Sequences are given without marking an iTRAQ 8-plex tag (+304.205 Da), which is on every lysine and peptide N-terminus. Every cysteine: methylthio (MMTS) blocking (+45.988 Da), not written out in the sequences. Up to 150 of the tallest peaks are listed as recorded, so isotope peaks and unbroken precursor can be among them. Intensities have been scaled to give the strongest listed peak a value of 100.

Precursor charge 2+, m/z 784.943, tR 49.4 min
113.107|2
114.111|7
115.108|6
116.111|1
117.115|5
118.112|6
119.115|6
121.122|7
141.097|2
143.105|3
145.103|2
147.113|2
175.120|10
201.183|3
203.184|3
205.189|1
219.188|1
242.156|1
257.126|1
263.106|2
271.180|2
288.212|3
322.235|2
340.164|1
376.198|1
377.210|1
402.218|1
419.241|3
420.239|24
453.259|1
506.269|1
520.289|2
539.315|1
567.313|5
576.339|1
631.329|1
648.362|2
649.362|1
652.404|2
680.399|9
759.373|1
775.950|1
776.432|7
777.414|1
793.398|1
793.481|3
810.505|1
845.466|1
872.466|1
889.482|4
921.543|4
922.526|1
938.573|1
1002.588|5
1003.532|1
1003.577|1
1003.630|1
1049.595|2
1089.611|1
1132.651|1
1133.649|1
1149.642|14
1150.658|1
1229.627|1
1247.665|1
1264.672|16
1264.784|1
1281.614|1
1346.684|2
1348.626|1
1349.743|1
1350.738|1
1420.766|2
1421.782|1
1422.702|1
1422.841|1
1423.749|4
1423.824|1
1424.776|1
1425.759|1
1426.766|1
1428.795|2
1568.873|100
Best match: DFLLQQTMLR - very high, 99%
Modified residues: only the fixed ones | Calculated mass: 1567.8699 Da | Share of listed intensity explained: 50% | Bond coverage: 8 of 9 | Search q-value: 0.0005 | From protein: Lactoylglutathione lyase (GLO1, Q04760) | Measured neutral mass: 1567.871 Da | Order not shown by the fragments: M8-L9
Explained peaks: reporter 113.107; reporter 114.111; reporter 115.108; reporter 116.111; reporter 117.115; reporter 118.112; reporter 119.115; reporter 121.122; y(1) 175.120; QQ internal 257.126; y(2)-NH3 271.180; y(3)-NH3 402.218; y(3) 419.241; b(1) 420.239; y(4) 520.289; a(2) 539.315; b(2) 567.313; y(5)-NH3 631.329; y(5) 648.362; y(5) iso1 649.362; a(3) 652.404; b(3) 680.399; y(6)-NH3 759.373; precursor-H2O++ 775.950; precursor-NH3++ 776.432; b(4) 793.481; y(7)-NH3 872.466; y(7) 889.482; b(5) 921.543; y(8) 1002.588; b(6) 1049.595; b(7)-H2O 1132.651; b(7)-H2O iso1 1133.649; y(9) 1149.642; b(8)-NH3 1264.672

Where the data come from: Biological source: Homo sapiens. Peptides were produced with trypsin as the protease. Instrument = TripleTOF 5600.